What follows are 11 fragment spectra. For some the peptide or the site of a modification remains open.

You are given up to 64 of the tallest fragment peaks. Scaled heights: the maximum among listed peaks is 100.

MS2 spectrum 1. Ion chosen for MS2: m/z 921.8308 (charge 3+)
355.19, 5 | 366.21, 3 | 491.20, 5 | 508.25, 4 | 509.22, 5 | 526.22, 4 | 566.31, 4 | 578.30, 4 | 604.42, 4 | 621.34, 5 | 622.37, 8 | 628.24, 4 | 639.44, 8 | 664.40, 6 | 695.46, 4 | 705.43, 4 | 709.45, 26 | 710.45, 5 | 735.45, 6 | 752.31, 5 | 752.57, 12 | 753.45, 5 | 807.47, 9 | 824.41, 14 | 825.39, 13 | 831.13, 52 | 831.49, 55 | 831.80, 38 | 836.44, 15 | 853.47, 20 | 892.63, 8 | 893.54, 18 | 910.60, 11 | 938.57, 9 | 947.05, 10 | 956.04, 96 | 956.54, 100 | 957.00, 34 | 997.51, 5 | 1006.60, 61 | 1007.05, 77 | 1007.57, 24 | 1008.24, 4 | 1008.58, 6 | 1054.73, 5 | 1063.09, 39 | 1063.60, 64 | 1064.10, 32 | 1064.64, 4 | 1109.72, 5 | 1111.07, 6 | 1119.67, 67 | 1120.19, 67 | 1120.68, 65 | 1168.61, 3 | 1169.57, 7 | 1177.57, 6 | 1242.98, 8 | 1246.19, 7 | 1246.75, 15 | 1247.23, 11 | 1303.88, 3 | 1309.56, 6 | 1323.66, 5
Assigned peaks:
mz,ion
709.45,y(6)
355.19,y(6)++
824.41,y(7)
1109.72,y(10)
1323.66,y(12)
956.04,y(19)++
1006.60,y(20)++
1063.09,y(21)++
1119.67,y(22)++
1246.19,y(25)++
831.49,y(25)+++
526.22,b(6)
639.44,b(7)
752.57,b(8)
853.47,b(9)
910.60,b(10)
1064.64,b(12)
807.47,y(7)-NH3
947.05,y(19)-H2O++
997.51,y(20)-H2O++
508.25,b(6)-H2O
509.22,b(6)-NH3
621.34,b(7)-H2O
622.37,b(7)-NH3
735.45,b(8)-NH3
836.44,b(9)-NH3
893.54,b(10)-NH3
710.45,y(6) M+1
753.45,b(8) M+1
Call: ASNPGVLLTGPGAGTFTLTALN[Deamidated]GVLHQR (probable); or ASNPGVLLTGPGAGTFTLTALNGVLHQ[Deamidated]R (unlikely)
Modified residues: deamidation on N22 | Calculated monoisotopic mass: 2762.4715 Da | Protein's organism: Sulfobacillus thermosulfidooxidans

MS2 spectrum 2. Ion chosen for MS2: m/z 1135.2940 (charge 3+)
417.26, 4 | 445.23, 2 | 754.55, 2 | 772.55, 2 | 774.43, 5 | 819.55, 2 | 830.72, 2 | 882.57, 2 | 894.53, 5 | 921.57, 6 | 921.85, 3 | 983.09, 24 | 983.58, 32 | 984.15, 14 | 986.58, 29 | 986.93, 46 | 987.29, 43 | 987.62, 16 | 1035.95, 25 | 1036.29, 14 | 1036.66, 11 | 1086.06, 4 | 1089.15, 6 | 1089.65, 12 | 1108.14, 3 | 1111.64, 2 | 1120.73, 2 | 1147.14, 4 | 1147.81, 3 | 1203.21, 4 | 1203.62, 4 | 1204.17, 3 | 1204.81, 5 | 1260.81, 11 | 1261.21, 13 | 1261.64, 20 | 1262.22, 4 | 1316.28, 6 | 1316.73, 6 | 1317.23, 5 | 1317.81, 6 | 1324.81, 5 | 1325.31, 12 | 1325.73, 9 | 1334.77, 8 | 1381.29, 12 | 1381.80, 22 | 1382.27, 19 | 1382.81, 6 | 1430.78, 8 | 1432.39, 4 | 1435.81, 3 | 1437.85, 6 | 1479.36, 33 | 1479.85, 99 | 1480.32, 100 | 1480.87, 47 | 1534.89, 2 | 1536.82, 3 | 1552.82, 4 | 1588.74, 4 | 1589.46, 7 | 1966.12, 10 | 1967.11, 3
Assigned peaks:
mz,ion
1334.77,y(12)
1435.81,y(13)
1536.82,y(14)
983.09,y(18)++
1089.15,y(20)++
1203.21,y(22)++
1260.81,y(23)++
1324.81,y(24)++
1381.29,y(25)++
1430.78,y(26)++
1479.36,y(27)++
986.93,y(27)+++
1552.82,y(28)++
1035.95,y(28)+++
1588.74,y(29)++
445.23,b(4)
754.55,b(7)
882.57,b(8)
1437.85,b(13)
1534.89,b(14)
1036.66,y(9)-NH3
1316.73,y(12)-H2O
417.26,a(4)
Call: LLAFPVLQDLDIVPMTVTTPLAQTTGYKLDK at M+2 (probable)
Modified residues: none | Calculated monoisotopic mass: 3400.8568 Da | Protein's organism: Sulfobacillus thermosulfidooxidans

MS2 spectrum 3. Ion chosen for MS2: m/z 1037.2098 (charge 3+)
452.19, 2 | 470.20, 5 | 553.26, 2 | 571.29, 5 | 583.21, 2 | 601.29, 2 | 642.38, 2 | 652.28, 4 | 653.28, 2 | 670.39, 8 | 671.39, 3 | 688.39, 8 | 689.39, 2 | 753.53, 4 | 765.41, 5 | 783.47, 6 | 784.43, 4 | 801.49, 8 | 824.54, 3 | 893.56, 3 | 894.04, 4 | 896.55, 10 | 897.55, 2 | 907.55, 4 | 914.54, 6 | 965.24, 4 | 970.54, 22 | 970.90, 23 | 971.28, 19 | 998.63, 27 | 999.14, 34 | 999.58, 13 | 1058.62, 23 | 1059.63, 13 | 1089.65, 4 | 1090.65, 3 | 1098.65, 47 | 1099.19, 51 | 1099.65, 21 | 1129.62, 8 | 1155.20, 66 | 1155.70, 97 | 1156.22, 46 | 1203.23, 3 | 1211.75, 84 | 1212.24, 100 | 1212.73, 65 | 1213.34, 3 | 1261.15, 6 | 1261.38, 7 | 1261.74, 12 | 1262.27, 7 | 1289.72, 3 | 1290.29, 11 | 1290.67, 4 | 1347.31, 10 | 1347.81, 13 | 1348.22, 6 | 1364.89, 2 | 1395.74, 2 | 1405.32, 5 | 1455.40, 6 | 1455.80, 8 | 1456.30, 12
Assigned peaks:
mz,ion
753.53,y(6)
824.54,y(7)
1058.62,y(9)
1129.62,y(10)
893.56,y(16)++
998.63,y(18)++
1098.65,y(20)++
1155.20,y(21)++
1261.38,y(23)++
1289.72,y(24)++
1347.31,y(25)++
1455.40,y(27)++
970.90,y(27)+++
688.39,b(7)
801.49,b(8)
914.54,b(9)
571.29,b(6)-H2O
670.39,b(7)-H2O
783.47,b(8)-H2O
896.55,b(9)-H2O
1211.75,b(12) or y(22)++
689.39,b(7) M+1
1059.63,y(9) M+1
Call: TVTDN[Deamidated]GVIIEAPLNITSQLAPHASQLYSR (probable)
Modified residues: deamidation on N5 | Calculated monoisotopic mass: 3108.6091 Da | Protein's organism: Sulfobacillus thermosulfidooxidans

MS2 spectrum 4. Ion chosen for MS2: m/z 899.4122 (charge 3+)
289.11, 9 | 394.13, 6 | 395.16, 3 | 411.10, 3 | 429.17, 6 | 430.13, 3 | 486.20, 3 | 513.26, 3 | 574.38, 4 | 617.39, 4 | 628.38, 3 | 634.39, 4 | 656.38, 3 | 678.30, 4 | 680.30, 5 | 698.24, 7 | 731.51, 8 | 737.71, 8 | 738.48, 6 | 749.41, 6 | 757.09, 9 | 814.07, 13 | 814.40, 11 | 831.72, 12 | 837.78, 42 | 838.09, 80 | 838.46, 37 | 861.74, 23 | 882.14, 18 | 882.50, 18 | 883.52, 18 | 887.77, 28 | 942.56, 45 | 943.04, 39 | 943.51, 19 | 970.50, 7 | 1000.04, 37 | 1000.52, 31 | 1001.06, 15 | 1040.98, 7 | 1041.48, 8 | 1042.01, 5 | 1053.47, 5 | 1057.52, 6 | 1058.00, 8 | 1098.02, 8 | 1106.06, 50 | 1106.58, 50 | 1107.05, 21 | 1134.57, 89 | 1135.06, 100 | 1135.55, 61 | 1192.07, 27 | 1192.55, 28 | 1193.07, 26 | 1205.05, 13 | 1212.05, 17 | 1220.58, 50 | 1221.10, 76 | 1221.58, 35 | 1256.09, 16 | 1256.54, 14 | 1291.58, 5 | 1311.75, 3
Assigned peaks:
mz,ion
289.11,y(2)
574.38,y(5)
970.50,y(8)
1311.75,y(11)
656.38,y(11)++
942.56,y(17)++
1000.04,y(18)++
1057.52,y(19)++
1106.06,y(20)++
1134.57,y(21)++
757.09,y(21)+++
1192.07,y(22)++
1220.58,y(23)++
1256.09,y(24)++
838.09,y(24)+++
1291.58,y(25)++
429.17,b(5)
486.20,b(6)
698.24,b(8)
411.10,b(5)-H2O
680.30,b(8)-H2O
814.07,y(23)+++ or b(17)++
861.74,y(25)+++ or y(15)-H2O++
1212.05,y(23)-NH3++ or y(23)-H2O++
Call: NAAGDGPDN[Deamidated]GSSDLILEVMHQIGDNR (probable)
Modified residues: deamidation on N9 | Calculated monoisotopic mass: 2695.2144 Da | Protein's organism: Sulfobacillus thermosulfidooxidans

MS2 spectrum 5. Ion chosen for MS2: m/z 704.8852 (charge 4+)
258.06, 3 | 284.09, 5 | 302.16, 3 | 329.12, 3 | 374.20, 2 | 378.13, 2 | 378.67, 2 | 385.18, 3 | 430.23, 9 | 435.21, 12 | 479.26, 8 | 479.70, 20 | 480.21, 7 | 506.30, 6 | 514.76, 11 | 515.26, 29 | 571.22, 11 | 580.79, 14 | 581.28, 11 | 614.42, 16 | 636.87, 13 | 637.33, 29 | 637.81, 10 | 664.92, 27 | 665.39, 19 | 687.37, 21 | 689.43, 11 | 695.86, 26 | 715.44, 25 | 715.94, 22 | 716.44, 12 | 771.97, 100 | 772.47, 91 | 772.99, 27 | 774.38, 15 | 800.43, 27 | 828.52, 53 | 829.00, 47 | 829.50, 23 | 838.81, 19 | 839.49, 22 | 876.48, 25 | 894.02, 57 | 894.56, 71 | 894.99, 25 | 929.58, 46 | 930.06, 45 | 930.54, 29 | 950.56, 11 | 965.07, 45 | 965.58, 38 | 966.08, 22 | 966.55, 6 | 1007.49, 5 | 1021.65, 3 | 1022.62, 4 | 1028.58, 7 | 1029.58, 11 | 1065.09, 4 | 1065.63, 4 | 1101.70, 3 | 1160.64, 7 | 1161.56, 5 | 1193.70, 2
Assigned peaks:
mz,ion
664.92,y(12)++
715.44,y(13)++
771.97,y(14)++
828.52,y(15)++
894.02,y(16)++
929.58,y(17)++
965.07,y(18)++
1021.65,y(19)++
1065.09,y(20)++
1193.70,y(23)++
302.16,b(3)
430.23,b(4)
687.37,b(7)
774.38,b(8)
1029.58,b(11)
1160.64,b(12)
637.33,b(13)++
284.09,b(3)-H2O
515.26,y(14)+++ or b(11)++
1161.56,b(12) M+1
Call: STLQN[Deamidated]AASIAAMLLTTEALVADKPEKK at M+1 (probable)
Modified residues: deamidation on N5 | Calculated monoisotopic mass: 2814.5049 Da | Protein's organism: Sulfobacillus thermosulfidooxidans

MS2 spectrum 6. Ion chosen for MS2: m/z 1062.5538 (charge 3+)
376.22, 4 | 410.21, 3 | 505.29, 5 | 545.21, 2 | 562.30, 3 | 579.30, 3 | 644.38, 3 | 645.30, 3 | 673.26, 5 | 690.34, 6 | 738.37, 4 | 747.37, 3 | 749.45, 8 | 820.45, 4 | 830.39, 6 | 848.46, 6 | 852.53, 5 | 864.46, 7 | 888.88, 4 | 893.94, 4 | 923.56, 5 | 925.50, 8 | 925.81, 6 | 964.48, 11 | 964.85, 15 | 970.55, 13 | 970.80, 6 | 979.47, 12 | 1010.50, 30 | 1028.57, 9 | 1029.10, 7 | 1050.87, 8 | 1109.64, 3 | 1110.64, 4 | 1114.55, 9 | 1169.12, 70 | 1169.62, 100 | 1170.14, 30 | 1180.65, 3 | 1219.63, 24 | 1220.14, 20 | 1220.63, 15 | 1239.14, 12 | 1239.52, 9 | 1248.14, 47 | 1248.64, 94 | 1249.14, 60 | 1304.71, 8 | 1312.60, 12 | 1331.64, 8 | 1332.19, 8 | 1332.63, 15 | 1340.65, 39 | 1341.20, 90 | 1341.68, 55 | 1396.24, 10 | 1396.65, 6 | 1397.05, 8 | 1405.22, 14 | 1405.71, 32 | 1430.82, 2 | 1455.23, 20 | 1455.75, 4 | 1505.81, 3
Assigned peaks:
mz,ion
749.45,y(7)
864.46,y(8)
979.47,y(19)++
1029.10,y(20)++
1169.62,y(23)++
1220.14,y(24)++
1248.64,y(25)++
1312.60,y(26)++
1341.20,y(27)++
1405.71,y(28)++
1455.23,y(29)++
376.22,b(3)
505.29,b(4)
562.30,b(5)
690.34,b(6)
747.37,b(7)
848.46,b(8)
1332.19,y(27)-H2O++
673.26,b(6)-NH3
970.55,y(19)-H2O++ or y(29)+++
Call: LYVEGQGTPALVAVEQ[Deamidated]DATGHALDIALAYAK (possible); or LYVEGQGTPALVAVEQDATGHALDIALAYAK at M+1 (unlikely)
Protein's organism: Sulfobacillus thermosulfidooxidans

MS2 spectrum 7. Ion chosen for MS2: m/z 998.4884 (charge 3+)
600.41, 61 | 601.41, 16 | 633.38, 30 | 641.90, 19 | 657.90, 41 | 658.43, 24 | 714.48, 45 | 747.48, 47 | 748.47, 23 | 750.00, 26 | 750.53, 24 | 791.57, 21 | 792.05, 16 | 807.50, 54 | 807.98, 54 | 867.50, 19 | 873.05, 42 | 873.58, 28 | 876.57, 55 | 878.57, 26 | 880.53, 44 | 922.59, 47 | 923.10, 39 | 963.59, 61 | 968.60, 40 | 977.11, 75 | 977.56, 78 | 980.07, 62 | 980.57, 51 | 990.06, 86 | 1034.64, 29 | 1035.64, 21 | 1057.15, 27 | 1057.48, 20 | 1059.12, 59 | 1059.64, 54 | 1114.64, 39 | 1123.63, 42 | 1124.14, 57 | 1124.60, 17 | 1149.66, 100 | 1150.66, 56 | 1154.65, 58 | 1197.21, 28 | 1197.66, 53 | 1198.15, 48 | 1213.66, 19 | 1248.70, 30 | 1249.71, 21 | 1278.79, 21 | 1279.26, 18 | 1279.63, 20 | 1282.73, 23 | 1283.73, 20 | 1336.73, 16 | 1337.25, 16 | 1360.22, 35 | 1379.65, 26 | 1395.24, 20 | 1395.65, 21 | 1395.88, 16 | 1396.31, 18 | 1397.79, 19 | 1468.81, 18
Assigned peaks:
mz,ion
600.41,y(6)
747.48,y(7)
876.57,y(8)
963.59,y(9)
1034.64,y(10)
1149.66,y(11)
1248.70,y(12)
1379.65,y(13)
1057.15,y(20)++
1278.79,y(24)++
880.53,b(8)
657.90,b(12)++
714.48,b(13)++
750.00,b(14)++
807.50,b(15)++
873.05,b(16)++
922.59,b(17)++
980.07,b(18)++
1059.12,b(20)++
1123.63,b(21)++
1197.21,b(22)++
1395.24,b(26)++
748.47,y(7) M+1
1035.64,y(10) M+1
1150.66,y(11) M+1
1249.71,y(12) M+1
Call: LAHDMALQSPHIIADMVDASEFPDLAGK at M+1 (unlikely); or LAHDMALQ[Deamidated]SPHIIADMVDASEFPDLAGK (unlikely)

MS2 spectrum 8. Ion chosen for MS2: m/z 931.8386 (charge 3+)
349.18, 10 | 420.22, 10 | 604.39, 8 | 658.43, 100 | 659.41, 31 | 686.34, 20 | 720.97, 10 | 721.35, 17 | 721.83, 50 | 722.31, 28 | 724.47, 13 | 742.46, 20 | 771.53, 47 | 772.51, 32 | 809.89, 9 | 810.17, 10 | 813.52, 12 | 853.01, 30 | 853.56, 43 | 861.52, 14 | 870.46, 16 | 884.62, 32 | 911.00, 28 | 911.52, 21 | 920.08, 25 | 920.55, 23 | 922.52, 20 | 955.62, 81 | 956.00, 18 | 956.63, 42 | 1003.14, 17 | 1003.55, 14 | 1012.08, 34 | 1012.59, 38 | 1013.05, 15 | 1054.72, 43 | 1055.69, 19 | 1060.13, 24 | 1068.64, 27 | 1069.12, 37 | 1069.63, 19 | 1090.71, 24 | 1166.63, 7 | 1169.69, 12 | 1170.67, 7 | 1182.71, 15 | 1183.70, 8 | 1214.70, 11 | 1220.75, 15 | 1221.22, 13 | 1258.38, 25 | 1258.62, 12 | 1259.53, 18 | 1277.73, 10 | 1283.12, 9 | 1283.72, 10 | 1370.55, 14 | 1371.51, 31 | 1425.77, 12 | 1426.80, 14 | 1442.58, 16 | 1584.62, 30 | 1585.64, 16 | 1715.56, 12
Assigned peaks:
mz,ion
658.43,y(6)
771.53,y(7)
884.62,y(8)
955.62,y(9)
1054.72,y(10)
1182.71,y(11)
1425.77,y(14)
813.52,b(7)
1169.69,b(10)
870.46,b(16)++
920.08,b(17)++
1012.08,b(19)++
1068.64,b(20)++
1166.63,b(22)++
724.47,b(6)-H2O
911.00,b(17)-H2O++
1003.14,b(19)-H2O++
742.46,b(6) or b(13)++
659.41,y(6) M+1
1055.69,y(10) M+1
1170.67,b(10) M+1
1183.70,y(11) M+1
1426.80,y(14) M+1
Call: ERLETIAQDLQAN[Deamidated]GAQVAIIPVDVTK (likely); or ERLETIAQDLQANGAQ[Deamidated]VAIIPVDVTK (unlikely)

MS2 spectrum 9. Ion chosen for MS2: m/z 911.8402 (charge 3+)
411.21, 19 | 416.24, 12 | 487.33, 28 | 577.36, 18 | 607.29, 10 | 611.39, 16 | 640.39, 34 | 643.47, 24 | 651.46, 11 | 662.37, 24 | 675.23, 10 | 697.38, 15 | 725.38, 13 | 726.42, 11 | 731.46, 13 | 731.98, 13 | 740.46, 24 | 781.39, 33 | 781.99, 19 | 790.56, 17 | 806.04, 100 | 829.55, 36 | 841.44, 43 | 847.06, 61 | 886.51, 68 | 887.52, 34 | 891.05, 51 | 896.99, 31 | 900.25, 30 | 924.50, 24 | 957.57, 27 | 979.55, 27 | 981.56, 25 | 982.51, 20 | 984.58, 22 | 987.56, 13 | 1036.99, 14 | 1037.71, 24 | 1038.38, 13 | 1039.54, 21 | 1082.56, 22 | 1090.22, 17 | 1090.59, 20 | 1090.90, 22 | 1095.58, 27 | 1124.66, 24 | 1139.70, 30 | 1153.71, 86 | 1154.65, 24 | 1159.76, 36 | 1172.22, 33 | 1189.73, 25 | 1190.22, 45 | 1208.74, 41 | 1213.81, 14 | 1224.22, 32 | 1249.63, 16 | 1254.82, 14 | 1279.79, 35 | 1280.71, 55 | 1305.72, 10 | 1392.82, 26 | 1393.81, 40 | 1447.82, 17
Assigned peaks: none made
Call: unidentified

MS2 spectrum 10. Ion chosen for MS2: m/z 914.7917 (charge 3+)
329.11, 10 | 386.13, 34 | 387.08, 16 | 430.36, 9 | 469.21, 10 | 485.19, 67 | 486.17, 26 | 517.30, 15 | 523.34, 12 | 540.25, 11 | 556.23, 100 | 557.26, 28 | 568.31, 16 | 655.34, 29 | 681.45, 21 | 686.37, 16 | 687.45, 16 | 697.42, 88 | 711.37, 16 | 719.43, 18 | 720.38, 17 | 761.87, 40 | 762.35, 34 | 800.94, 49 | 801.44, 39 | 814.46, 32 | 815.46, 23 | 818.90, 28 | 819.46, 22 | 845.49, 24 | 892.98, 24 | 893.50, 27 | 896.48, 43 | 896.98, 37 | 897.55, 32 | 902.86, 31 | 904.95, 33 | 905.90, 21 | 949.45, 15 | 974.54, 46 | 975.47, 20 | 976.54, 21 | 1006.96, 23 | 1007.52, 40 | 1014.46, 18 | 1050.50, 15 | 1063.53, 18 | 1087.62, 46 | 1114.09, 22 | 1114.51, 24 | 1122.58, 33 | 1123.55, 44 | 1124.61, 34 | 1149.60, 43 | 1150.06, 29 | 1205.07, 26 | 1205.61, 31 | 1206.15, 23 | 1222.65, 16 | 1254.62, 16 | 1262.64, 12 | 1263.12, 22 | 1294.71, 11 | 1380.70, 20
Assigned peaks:
mz,ion
517.30,y(5)
845.49,y(8)
974.54,y(9)
1087.62,y(10)
1006.96,y(20)++
1063.53,y(21)++
1114.51,y(22)++
1149.60,y(23)++
1205.07,b(25)++
1262.64,b(26)++
711.37,b(8)-H2O
697.42,b(15)-H2O++
818.90,b(18)-H2O++
975.47,y(9) M+1
Call: AGDSLATIAQDHGSSATALENTLLADAK at M+1 (probable)
Modified residues: none | Calculated monoisotopic mass: 2740.3515 Da | Protein's organism: Sulfobacillus thermosulfidooxidans

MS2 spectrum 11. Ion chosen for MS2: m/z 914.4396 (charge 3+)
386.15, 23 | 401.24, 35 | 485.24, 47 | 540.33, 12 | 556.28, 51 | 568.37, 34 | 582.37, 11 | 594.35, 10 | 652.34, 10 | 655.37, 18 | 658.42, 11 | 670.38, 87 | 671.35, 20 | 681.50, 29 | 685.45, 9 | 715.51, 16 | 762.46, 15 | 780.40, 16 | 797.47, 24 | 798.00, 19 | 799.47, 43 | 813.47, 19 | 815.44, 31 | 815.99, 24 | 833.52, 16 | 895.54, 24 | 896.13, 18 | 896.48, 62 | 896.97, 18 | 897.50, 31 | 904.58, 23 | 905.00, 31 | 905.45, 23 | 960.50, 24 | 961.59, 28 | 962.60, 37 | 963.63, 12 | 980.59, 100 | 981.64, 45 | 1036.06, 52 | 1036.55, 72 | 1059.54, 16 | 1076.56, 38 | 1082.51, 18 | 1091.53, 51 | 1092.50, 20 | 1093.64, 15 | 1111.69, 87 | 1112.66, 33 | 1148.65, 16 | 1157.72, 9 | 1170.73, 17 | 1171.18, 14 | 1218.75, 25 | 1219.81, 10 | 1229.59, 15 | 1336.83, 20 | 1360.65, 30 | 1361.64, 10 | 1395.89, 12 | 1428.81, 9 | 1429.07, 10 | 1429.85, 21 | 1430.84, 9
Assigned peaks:
mz,ion
401.24,y(3)
670.38,y(6)
799.47,y(7)
1076.56,y(9)
1218.75,y(11)
815.44,y(15)++
568.37,b(6)
780.40,b(8)
980.59,b(10)
1111.69,b(11)
1336.83,b(14)
797.47,b(16)++
1036.06,b(20)++
1170.73,b(23)++
896.48,y(8)-NH3
1059.54,y(9)-NH3
540.33,a(6)
962.60,b(10)-H2O or b(19)-H2O++
671.35,y(6) M+1
981.64,b(10) M+1
1112.66,b(11) M+1
1219.81,y(11) M+1
Call: VPDQGAVITVMPGAWAAYNEPGDPER at M+1 (probable)
Modified residues: none | Calculated monoisotopic mass: 2739.2963 Da | Protein's organism: Sulfobacillus thermosulfidooxidans

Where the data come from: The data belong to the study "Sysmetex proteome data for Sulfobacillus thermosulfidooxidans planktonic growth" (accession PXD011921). Sample from Sulfobacillus thermosulfidooxidans. Protease: trypsin. Tandem mass spectra were obtained on LTQ Orbitrap Elite. Fragment tolerance: 0.5 m/z.